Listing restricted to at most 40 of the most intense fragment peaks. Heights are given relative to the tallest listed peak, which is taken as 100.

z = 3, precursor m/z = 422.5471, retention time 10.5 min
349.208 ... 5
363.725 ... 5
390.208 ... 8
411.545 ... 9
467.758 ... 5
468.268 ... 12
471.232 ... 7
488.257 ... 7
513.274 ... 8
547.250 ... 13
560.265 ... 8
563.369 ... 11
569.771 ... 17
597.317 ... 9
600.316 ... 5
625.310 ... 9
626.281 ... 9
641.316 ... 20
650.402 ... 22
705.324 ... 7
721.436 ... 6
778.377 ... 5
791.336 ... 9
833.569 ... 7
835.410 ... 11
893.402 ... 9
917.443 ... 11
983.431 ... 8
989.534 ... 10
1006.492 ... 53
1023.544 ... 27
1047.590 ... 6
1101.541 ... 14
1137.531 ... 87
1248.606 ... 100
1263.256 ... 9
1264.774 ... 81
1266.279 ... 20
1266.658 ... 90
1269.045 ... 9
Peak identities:
  349.208 y3 +TTK
  641.316 y5 +EY
  778.377 y6 +H
  893.402 y7 +D
  1006.492 y8 +L
  1137.531 y9 +M
  488.257 b4
  625.310 b5 +H
  560.265 b9++
  471.232 b4-NH3
  597.317 a5
Peptide: KMLDHEYTTK (near certain)
Theoretical neutral mass: 1264.6122 Da; Precursor mass error: +5.8 ppm; Intensity explained: 29%; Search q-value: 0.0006; Protein's organism: Homo sapiens; Residues the ladder does not order: E6-Y7

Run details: The biological material was derived from Homo sapiens. The sample: material: pancreatic islets; clinical group: non-diabetic donor; treatment: none (untreated); extract: HLA class I-bound peptides (W6/32 immunoprecipitation). Note that the peptides were measured with no protease digestion. Run on timsTOF SCP.